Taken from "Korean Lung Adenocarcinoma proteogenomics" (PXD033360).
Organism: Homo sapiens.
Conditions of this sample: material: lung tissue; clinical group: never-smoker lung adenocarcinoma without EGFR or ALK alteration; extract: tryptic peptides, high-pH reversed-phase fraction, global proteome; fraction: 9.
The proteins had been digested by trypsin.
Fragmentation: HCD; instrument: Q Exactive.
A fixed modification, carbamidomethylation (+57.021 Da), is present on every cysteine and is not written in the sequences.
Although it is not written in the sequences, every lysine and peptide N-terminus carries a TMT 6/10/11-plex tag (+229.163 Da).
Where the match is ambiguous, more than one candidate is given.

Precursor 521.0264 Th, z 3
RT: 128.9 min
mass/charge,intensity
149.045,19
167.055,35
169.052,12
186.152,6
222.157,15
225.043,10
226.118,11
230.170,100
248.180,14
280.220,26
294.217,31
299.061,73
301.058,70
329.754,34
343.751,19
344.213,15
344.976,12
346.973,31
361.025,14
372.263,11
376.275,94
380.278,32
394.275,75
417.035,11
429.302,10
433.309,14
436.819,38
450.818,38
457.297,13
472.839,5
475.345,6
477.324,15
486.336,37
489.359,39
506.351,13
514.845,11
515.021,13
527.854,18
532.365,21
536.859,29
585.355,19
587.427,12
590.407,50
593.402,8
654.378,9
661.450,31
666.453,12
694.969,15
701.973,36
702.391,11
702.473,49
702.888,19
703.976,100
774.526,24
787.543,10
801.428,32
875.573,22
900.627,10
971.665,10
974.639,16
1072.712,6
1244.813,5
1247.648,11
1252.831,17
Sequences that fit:
1. KVTLATLK (confidence 0.99)
Modified residues: only the fixed ones
Monoisotopic mass: 1560.0583 Da
Matched intensity: 43%
Bonds covered: 7 of 7
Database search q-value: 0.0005
From protein: Nucleophosmin (NPM1, P06748)
Position in protein: 73-80
Organism: Homo sapiens
Observed mass: 1560.057 Da
Cleavage: one end was not made by the enzyme
Explained peaks:
whole tag	230.170
b1++	294.217
b2++	343.751
y1	376.275
b3++	394.275
b4++	450.818
b5++	486.336
y2	489.359
p-H2O+++	515.021
b6-H2O++	527.854
b6++	536.859
b1	587.427
y3	590.407
b7++	593.402
y4	661.450
y5	774.526
b3	787.543
y6	875.573
b4	900.627
b5	971.665
y7	974.639
b6	1072.712